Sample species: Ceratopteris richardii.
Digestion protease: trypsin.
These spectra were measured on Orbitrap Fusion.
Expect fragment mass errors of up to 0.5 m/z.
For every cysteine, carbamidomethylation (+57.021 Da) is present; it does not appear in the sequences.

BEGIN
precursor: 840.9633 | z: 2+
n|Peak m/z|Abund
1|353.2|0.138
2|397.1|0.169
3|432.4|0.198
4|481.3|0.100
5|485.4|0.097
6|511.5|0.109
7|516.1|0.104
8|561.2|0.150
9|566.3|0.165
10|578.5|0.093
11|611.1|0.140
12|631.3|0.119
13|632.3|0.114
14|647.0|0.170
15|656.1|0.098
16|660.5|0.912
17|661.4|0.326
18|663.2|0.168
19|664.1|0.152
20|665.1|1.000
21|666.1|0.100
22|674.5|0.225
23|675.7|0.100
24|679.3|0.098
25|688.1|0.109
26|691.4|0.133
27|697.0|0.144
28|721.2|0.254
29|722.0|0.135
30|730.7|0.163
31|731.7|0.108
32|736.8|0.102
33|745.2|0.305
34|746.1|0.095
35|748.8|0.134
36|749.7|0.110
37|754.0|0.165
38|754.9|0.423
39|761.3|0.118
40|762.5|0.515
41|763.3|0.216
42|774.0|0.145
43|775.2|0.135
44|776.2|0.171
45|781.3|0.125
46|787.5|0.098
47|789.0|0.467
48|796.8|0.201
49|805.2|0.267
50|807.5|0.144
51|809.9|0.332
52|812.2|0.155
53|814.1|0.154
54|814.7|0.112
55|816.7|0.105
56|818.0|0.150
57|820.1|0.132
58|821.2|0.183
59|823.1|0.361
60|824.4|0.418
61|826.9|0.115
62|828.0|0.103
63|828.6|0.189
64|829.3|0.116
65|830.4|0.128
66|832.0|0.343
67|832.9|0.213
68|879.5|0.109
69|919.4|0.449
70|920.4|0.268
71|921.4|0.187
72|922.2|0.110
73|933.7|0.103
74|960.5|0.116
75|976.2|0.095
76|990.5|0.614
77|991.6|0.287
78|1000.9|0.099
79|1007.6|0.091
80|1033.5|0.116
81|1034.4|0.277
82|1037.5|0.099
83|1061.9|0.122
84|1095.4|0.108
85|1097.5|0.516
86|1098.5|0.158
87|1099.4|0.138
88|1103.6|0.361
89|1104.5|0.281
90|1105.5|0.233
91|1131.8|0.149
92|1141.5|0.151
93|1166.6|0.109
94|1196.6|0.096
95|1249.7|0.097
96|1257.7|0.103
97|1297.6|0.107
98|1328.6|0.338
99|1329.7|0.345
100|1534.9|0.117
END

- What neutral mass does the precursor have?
  1679.912 Da, which is the difference m/z − 1.00728 multiplied by 2.

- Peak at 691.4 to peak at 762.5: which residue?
  Observed difference: 71.1. Matching residue: alanine (A). Residue mass: 71.0.

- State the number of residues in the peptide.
  Number of residues: 16.

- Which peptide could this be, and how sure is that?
  [Gln->pyro-Glu]-QKLPQLAGTSIEGVEK, probability 99%

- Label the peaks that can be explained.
  - 761.3: y7
- 919.4: y9
- 990.5: y10
- 1103.6: y11
- 1328.6: y13
- 665.1: y13++
- 353.2: b3
- 691.4: b6
- 762.5: b7
- 1007.6: b10
- 1249.7: b12
- 1534.9: b15
- 432.4: y4 or b4-H2O
- 561.2: y5 or b5-NH3
- 674.5: y6 or b6-NH3
- 832.0: p-H2O++
- 763.3: b7 13C
- 991.6: y10 13C
- 1104.5: y11 13C
- 1329.7: y13 13C